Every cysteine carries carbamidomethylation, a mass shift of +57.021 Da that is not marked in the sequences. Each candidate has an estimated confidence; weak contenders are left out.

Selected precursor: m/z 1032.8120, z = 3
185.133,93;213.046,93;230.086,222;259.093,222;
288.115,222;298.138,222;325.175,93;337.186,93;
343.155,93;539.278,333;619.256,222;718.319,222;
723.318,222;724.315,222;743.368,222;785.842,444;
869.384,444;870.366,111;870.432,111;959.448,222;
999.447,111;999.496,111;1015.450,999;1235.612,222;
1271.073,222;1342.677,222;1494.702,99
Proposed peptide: DNLTLWTDLSEAPAPAEEQPAESKPEEE
Certainty: 60%
Neutral mass: 3095.414 Da
Assigned peaks: 718.319 y6, 1015.450 y9, 869.384 y16++, 343.155 b3, 743.368 b6, 959.448 b8, 259.093 y2-H2O, 213.046 b2-NH3, 539.278 b5-H2O, 288.115 internal-SEA, 298.138 internal-EAP, 337.186 internal-APAP

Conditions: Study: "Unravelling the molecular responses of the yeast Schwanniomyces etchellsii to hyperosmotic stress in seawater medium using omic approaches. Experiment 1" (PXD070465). Schwanniomyces etchellsii was grown in freshwater-based (YPD) or seawater-based (SW-YPD) medium and sampled at different growth stages. Proteomes were compared to find molecular features behind its halotolerance. Recorded for this sample: organism: Schwanniomyces etchellsii; strain: CECT 11406; material: yeast cells. Cleaved with trypsin. Instrument: TripleTOF 6600+.